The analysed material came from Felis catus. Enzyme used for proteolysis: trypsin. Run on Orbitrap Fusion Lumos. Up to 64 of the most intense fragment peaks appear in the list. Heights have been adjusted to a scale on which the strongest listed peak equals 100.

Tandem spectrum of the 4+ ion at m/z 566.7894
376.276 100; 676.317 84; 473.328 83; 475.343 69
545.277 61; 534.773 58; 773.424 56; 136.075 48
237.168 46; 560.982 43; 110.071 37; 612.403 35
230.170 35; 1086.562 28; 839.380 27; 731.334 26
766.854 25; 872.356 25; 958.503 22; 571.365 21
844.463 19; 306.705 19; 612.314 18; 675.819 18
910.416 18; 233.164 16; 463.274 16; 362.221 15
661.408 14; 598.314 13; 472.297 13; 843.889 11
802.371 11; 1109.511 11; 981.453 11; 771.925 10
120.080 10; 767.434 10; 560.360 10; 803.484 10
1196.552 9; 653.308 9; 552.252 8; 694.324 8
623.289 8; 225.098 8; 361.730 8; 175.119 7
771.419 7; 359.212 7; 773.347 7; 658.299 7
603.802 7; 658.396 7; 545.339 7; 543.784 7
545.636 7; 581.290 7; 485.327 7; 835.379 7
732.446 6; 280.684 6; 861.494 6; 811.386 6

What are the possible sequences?
[+229.1629]-AEDMYAAQSHQAATSPK[+229.1629]
Reliability: 0.99
Alternative assignments: none in contention

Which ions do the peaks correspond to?
y1 376.276
y2 473.328
y2++ 237.168
y3 560.360
y3++ 280.684
y4 661.408
y5 732.446
y6 803.484
b3 545.277
b4 676.317
b5 839.380
b6 910.416
b7 981.453
b8 1109.511
b9 1196.552
b11++ 731.334
b12++ 766.854
b13++ 802.371
b14-H2O++ 843.889
a5 811.386
SH internal 225.098
immonium H 110.071
immonium Y 136.075
tag ion 230.170